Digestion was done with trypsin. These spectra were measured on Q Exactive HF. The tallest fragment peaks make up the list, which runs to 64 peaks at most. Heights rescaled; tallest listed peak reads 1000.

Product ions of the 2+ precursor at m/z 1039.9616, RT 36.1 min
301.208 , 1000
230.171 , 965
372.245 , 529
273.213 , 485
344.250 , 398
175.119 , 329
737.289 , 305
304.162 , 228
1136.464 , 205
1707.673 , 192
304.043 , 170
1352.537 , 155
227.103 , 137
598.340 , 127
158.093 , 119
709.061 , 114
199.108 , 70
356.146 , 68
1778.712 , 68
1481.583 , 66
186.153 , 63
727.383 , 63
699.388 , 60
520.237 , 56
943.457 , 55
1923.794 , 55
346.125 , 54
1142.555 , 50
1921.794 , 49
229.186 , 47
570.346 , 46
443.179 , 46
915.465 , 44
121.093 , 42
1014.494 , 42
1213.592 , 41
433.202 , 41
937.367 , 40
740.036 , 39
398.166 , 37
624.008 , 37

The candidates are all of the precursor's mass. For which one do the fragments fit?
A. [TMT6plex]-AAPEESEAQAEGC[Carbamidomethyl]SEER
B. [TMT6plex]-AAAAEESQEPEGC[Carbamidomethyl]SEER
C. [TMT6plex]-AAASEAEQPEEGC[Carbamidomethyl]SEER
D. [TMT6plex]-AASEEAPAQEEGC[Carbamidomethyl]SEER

Answer: A, [TMT6plex]-AAPEESEAQAEGC[Carbamidomethyl]SEER. Per candidate, the matched b and y ions number 19 for A, 10 for B, 10 for C and 10 for D.

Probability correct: 99%
Annotated peaks: 158.09 is y1-NH3 | 175.12 is y1 | 199.11 is int(PE-CO) | 227.10 is int(PE) | 230.17 is intact tag | 273.21 is a1 | 301.21 is b1 | 304.16 is y2 | 344.25 is a2 | 346.13 is int(EES) | 356.15 is int(PEE) | 372.25 is b2 | 433.20 is y3 | 443.18 is int(PEES) | 520.24 is y4 | 570.35 is a4 | 598.34 is b4 | 699.39 is a5 | 727.38 is b5 | 737.29 is y6 | 915.47 is a7 | 937.37 is y8 | 943.46 is b7 | 1014.49 is b8 | 1136.46 is y10 | 1142.56 is b9 | 1213.59 is b10 | 1352.54 is y12 | 1481.58 is y13 | 1707.67 is y15 | 1778.71 is y16